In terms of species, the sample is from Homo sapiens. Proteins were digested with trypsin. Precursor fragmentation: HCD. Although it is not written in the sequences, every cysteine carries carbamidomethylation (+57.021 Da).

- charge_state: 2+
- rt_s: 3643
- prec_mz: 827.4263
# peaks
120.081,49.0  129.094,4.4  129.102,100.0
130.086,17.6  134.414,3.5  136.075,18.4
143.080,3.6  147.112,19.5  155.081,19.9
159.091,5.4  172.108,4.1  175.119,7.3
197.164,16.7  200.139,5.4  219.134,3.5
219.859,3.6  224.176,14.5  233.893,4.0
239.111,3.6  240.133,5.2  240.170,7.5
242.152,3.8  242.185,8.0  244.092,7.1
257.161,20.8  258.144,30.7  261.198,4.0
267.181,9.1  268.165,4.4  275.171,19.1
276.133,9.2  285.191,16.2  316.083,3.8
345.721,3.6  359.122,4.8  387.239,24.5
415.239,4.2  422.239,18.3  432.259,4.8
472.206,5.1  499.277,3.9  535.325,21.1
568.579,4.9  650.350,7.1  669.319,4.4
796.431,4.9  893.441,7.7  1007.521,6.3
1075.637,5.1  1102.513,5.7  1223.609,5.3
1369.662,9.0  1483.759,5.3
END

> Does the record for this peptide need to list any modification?
Yes, the peptide has carbamylation on the N-terminus.

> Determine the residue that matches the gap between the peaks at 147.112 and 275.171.
It works out to 128.059, which fits glutamine (Q) (residue mass 128.059).

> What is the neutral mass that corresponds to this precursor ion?
1652.838 Da, obtained as 2 × (m/z − 1.00728).

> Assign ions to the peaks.
- 120.081: Imm-F
- 129.102: y1-H2O
- 130.086: y1-NH3
- 147.112: y1
- 172.108: b1
- 244.092: int. NE
- 257.161: y2-H2O
- 258.144: y2-NH3
- 267.181: b2-H2O
- 268.165: b2-NH3
- 275.171: y2
- 276.133: int. FQ
- 285.191: b2
- 359.122: int. NED
- 422.239: y3
- 432.259: b3
- 472.206: int. LNED
- 535.325: y4
- 650.350: y5
- 893.441: y7
- 1102.513: b9-NH3
- 1369.662: y11

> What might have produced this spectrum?
[Carbamyl]-KLFDTLNEDLFQK (very high)